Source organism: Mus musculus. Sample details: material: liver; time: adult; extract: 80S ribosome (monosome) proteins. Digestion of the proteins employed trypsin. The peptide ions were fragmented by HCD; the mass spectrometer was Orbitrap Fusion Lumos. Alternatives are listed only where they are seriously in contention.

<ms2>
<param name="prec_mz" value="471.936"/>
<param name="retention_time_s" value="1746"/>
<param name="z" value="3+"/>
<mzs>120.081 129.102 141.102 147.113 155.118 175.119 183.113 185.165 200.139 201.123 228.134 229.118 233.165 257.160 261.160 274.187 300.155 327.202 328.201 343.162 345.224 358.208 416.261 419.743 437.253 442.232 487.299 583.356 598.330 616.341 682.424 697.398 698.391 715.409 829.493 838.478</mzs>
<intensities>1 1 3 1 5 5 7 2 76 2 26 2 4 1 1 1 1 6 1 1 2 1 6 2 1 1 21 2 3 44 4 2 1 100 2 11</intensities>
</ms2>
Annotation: 147.11: y1, 829.49: y7, 229.12: b2, 343.16: b3, 698.39: b6, 129.10: y1-H2O, 201.12: a2
Interpretation: DINK[Carbamyl]AILDDLLK
How sure: very low
Measured neutral mass: 1412.786 Da